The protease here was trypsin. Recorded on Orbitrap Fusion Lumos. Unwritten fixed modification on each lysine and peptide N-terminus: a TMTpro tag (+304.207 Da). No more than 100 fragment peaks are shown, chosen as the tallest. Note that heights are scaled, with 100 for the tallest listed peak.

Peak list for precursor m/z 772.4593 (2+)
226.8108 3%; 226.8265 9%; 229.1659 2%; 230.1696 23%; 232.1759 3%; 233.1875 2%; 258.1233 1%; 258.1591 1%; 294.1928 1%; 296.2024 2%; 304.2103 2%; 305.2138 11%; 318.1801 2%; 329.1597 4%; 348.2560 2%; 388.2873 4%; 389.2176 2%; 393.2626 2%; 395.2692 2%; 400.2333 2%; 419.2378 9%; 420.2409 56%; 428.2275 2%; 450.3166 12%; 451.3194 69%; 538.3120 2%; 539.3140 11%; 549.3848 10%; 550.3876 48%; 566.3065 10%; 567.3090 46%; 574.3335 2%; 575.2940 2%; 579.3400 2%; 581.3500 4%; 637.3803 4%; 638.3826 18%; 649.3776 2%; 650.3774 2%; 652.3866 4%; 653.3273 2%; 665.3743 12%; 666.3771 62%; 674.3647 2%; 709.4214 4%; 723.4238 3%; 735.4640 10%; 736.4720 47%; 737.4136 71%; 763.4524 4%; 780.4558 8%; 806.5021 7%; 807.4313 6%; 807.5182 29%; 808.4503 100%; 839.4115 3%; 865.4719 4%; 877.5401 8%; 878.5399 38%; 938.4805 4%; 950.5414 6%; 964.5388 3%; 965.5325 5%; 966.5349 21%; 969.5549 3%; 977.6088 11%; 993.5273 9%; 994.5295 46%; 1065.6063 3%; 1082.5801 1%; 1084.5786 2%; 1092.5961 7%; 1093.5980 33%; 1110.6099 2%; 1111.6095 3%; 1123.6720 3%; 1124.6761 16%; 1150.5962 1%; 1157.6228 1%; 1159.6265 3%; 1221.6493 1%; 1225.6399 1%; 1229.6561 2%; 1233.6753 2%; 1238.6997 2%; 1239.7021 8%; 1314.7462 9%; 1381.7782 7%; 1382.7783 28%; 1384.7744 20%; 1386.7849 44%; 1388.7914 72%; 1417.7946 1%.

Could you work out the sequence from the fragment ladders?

The precursor at m/z 772.4593 with charge 2+ has a neutral mass of 1542.904 Da.

The y ladder begins at 19.018 (water plus a proton) and is read from the C-terminus:
y1 451.3194: +432.3016 = K(+304.21)
y2 550.3876: +99.0682 = V
y3 736.4720: +186.0844 = W
y5 878.5399: +142.0679 = tentatively A + A
y6 977.6088: +99.0689 = V
y7 1124.6761: +147.0673 = F
Step from the last y ion to MH+: 419.24 = D with the terminal +304.21

With a proton (1.007) as the starting point, the b ladder from the N-terminus reads:
b1 420.2409: +419.2336 = D with the terminal +304.21
b2 567.3090: +147.0681 = F
b3 666.3771: +99.0681 = V
b4 737.4136: +71.0365 = A
b5 808.4503: +71.0367 = A
b6 994.5295: +186.0792 = W
b7 1093.5980: +99.0685 = V
Spacing between the final b ion and MH+ minus water: 432.30 = K(+304.21)

So the match is DFVAAWVK, and its mass works out to 1542.906 Da.

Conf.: 0.99
Assignments:
int(AW)	258.1233
tag ion	305.2138
int(FVA)	318.1801
int(AAW)	329.1597
int(FVAA)	389.2176
b1	420.2409
int(VAAW)	428.2275
y1	451.3194
a2	539.3140
y2	550.3876
b2	567.3090
a3	638.3826
b3	666.3771
a4	709.4214
y3	736.4720
b4	737.4136
parent-H2O++	763.4524
a5	780.4558
b5	808.4503
y5	878.5399
a6	966.5349
y6	977.6088
b6	994.5295
a7	1065.6063
b7	1093.5980
y7	1124.6761